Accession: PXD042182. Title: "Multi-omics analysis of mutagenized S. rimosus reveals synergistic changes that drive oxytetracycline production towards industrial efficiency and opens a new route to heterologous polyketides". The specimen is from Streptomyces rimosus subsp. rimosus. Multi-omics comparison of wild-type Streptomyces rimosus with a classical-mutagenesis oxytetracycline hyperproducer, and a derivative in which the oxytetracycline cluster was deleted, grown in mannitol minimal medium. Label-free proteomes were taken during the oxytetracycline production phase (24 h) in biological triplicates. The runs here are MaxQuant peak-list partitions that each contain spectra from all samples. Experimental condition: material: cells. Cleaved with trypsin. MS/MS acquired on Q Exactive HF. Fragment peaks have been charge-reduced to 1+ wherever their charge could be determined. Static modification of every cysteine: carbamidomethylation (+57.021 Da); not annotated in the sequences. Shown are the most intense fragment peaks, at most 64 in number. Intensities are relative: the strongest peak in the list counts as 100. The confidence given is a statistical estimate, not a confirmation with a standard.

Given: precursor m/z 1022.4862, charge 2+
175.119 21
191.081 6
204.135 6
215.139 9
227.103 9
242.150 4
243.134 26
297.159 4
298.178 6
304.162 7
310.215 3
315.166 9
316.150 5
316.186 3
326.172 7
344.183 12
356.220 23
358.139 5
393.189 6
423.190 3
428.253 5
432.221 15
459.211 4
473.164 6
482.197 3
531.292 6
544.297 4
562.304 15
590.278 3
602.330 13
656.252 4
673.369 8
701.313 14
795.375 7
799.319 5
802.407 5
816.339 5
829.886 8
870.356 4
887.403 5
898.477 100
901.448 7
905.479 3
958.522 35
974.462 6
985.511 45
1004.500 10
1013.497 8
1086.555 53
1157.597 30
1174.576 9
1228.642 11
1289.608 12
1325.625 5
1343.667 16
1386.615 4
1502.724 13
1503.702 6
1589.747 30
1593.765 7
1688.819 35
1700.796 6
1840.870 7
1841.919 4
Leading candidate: (+42.01)-TTVDNQDAATSPGAAAVQER, probability 99%
Modifications: acetylation on the N-terminus; Calculated monoisotopic mass: 2042.9505 Da; Share of listed intensity explained: 55%; Bond coverage: 14 of 19; Organism: Streptomyces rimosus; Precursor neutral mass: 2042.958 Da; Residues whose order the peaks leave open: T1-V3, N5-Q6, P12-A14
Peaks accounted for:
y1 175.119
b2-18 227.103
internal AAV 242.150
internal PGAA 297.159
y2 304.162
internal TVD 316.150
a3 316.186
b3-18 326.172
b3 344.183
internal DNQ 358.139
y3 432.221
b4 459.211
internal DNQD 473.164
y4 531.292
y5 602.330
y6 673.369
b6 701.313
b7-17 799.319
b7 816.339
b8-17 870.356
y9 898.477
y10 985.511
precursor-18^2 1013.497
y11 1086.555
y12 1157.597
y13 1228.642
y14 1343.667
y17 1700.796